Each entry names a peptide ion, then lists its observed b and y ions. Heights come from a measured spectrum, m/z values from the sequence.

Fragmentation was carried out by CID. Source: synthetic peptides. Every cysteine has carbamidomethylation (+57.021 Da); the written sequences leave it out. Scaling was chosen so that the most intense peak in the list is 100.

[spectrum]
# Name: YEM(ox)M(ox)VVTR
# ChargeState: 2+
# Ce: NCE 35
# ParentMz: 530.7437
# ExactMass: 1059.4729
Product m/z	int	label
175.119	6	y1
276.167	42	y2
293.113	31	b2
311.173	2	y5 2+
375.235	53	y3
384.691	73	y6 2+
440.149	24	b3
449.212	16	y7 2+
474.303	32	y4
587.184	8	b4
621.339	41	y5
686.252	18	b5
768.374	100	y6
785.321	20	b6
886.369	5	b7
897.417	8	y7

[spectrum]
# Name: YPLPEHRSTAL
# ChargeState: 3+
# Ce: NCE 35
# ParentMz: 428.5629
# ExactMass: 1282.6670
Product m/z	int	label
132.102	4	y1
261.123	6	b2
342.693	5	y6 2+
369.184	4	b6 2+
374.207	33	b3
391.219	4	y4
407.214	2	y7 2+
447.235	3	b7 2+
455.741	19	y8 2+
512.283	54	y9 2+
541.275	5	b9 2+
547.320	2	y5
560.809	100	y10 2+
576.793	64	b10 2+
600.303	2	b5
684.379	1	y6
910.474	4	y8

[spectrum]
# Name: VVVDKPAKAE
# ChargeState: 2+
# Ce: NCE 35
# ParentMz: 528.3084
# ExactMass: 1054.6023
Product m/z	int	label
199.144	31	b2
219.098	9	y2
258.145	1	y5 2+
298.213	7	b3
319.697	2	b6 2+
322.192	5	y6 2+
347.193	5	y3
379.706	4	y7 2+
413.239	23	b4
418.230	5	y4
419.263	1	b8 2+
429.240	100	y8 2+
454.782	22	b9 2+
478.774	29	y9 2+
515.282	37	y5
541.334	3	b5
643.377	24	y6
709.424	4	b7
758.404	36	y7
837.519	21	b8
857.473	82	y8
908.556	3	b9
956.541	1	y9

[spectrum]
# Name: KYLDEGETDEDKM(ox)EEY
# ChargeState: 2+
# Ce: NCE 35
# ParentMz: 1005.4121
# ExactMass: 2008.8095
Product m/z	int	label
405.250	9	b3
520.277	37	b4
587.202	6	y4
649.319	20	b5
706.341	3	b6
715.297	23	y5
785.833	6	b13 2+
830.324	14	y6
835.383	26	b7
850.354	37	b14 2+
914.875	100	b15 2+
936.431	14	b8
941.365	26	y15 2+
959.366	26	y7
1051.458	49	b9
1074.393	9	y8
1175.441	20	y9
1180.500	29	b10
1295.527	51	b11
1304.484	3	y10
1361.505	23	y11
1423.622	31	b12
1490.547	31	y12
1605.574	14	y13
1718.659	9	y14
1881.722	6	y15